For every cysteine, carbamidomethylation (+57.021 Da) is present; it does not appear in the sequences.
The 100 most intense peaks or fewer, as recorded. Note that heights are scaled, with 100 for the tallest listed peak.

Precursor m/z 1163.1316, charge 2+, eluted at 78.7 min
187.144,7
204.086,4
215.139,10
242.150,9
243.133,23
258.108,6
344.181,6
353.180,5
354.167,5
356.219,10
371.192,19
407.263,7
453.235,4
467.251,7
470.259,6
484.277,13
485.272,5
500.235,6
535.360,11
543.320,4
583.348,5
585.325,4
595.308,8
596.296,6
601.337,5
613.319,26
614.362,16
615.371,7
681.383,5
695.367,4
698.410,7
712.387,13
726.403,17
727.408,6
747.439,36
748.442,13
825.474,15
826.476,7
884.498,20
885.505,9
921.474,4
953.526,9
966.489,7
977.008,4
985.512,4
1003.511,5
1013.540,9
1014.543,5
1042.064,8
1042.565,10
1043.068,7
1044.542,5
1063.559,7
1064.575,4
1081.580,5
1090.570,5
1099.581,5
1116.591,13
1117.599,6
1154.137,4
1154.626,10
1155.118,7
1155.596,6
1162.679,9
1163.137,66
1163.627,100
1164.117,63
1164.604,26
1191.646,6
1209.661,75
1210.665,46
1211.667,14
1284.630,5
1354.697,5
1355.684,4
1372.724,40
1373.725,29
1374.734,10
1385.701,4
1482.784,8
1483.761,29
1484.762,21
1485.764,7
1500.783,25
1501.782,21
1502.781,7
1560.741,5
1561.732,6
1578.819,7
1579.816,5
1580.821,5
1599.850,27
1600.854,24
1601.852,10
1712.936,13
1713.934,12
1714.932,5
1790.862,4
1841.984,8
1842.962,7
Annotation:
* 407.26 = y3 +FLK
* 535.36 = y4 +K
* 747.44 = y6 +PD
* 884.50 = y7 +H
* 1013.54 = y8 +E
* 1209.66 = y10 +PV
* 1372.72 = y11 +Y
* 1500.78 = y12 +Q
* 1599.85 = y13 +V
* 1712.94 = y14 +L
* 1841.98 = y15 +E
* 985.51 = y16^2+ +Q
* 1042.06 = y17^2+ +L
* 243.13 = b2 +LE
* 356.22 = b3 +L
* 484.28 = b4 +Q
* 613.32 = b5 +E
* 726.40 = b6 +L
* 825.47 = b7 +V
* 953.53 = b8 +Q
* 1116.59 = b9 +Y
* 1578.82 = b13
* 1191.65 = y10-H2O
* 1482.78 = y12-H2O
* 1483.76 = y12-NH3
* 977.01 = y16-NH3^2+
* 467.25 = b4-NH3
* 595.31 = b5-H2O
* 596.30 = b5-NH3
* 215.14 = a2
* 585.33 = a5
* 698.41 = a6
* 242.15 = int. LQ
* 258.11 = int. QE
* 353.18 = int. ELQ-H2O
* 371.19 = int. ELQ
* 470.26 = int. QELV
* 500.24 = int. ELQE
* 601.34 = int. PDKFL
* 727.41 = b6 M+1
* 748.44 = y6 M+1
* 826.48 = b7 M+1
* 885.51 = y7 M+1
* 1014.54 = y8 M+1
* 1042.57 = y17^2+ M+1
* 1043.07 = y17^2+ M+2
* 1117.60 = b9 M+1
* 1210.67 = y10 M+1
* 1211.67 = y10 M+2
* 1373.73 = y11 M+1
* 1374.73 = y11 M+2
* 1484.76 = y12-NH3 M+1
* 1485.76 = y12-NH3 M+2
* 1501.78 = y12 M+1
* 1502.78 = y12 M+2
* 1579.82 = b13 M+1
* 1580.82 = b13 M+2
* 1600.85 = y13 M+1
* 1601.85 = y13 M+2
* 1713.93 = y14 M+1
* 1714.93 = y14 M+2
Putative peptide: LELQELVQYPVEHPDKFLK
Match confidence: 0.99
Modifications: none | Elemental formula: C109H169N25O31 | Calculated monoisotopic mass: 2324.2416 Da | Precursor mass error: +3.0 ppm | Share of listed intensity explained: 64% | Cleavages seen: 13 of 18 | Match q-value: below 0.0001 | Precursor neutral mass: 2324.249 Da

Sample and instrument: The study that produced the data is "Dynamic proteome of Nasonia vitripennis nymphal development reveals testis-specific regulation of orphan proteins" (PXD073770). Origin (species): Nasonia vitripennis. Peptides were produced with trypsin as the protease. Measured on Q Exactive HF.